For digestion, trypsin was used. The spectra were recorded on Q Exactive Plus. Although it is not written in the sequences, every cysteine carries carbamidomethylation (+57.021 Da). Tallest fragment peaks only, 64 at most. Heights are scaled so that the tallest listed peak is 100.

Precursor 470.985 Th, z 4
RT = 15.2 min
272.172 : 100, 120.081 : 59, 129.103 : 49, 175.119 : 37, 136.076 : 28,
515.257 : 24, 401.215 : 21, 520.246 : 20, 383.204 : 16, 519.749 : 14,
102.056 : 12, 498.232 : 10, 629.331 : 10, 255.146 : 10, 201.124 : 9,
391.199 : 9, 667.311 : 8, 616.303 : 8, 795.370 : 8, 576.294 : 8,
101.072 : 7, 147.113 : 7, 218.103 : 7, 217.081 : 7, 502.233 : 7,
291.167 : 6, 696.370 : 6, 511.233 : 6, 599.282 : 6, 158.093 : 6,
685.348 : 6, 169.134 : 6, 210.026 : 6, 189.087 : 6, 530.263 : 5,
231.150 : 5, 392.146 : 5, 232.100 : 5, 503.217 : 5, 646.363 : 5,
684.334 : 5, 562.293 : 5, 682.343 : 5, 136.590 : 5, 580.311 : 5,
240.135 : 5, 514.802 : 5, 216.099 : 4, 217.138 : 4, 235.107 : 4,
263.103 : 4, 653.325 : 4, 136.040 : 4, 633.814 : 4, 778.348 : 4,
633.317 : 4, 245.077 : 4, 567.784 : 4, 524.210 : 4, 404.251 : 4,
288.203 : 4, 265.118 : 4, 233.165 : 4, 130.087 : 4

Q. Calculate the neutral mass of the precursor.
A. 1879.911 Da, obtained as 4 × (m/z − 1.00728).

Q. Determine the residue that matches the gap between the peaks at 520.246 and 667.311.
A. The distance between the peaks is 147.065, which fits the residue mass of phenylalanine (F), 147.068.

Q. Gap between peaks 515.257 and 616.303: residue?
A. For a gap of 101.046, the match is threonine (T), with residue mass 101.048.

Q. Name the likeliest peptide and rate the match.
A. KFDEFQKDLNTNEPR (99%)

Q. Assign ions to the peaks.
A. 175.119 y1 +R; 272.172 y2 +P; 136.590 y2(2+); 401.215 y3 +E; 515.257 y4 +N; 616.303 y5 +T; 391.199 b3 +KFD; 520.246 b4 +E; 667.311 b5 +F; 795.370 b6 +Q; 519.749 b8(2+) +KD; 576.294 b9(2+) +L; 633.317 b10(2+) +N; 158.093 y1-NH3; 255.146 y2-NH3; 383.204 y3-H2O; 498.232 y4-NH3; 599.282 y5-NH3; 502.233 b4-H2O; 503.217 b4-NH3; 778.348 b6-NH3; 511.233 b8-NH3(2+); 567.784 b9-NH3(2+); 216.099 internal-NT; 217.081 internal-DE-CO; 235.107 internal-FD-CO; 245.077 internal-DE; 263.103 internal-FD; 392.146 internal-FDE; 101.072 Q immonium; 102.056 E immonium; 120.081 F immonium; 633.814 b10(2+) isotope

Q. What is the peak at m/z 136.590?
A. The peak at m/z 136.590 is the ion y2(2+), which here means the last 2 residues (PR), charge 2+.

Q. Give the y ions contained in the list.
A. y1, y2, y3, y4 and y5.

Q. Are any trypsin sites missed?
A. 2 found, after K1 and K7.

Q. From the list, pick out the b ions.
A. b3, b4, b5, b6, b8, b9 and b10.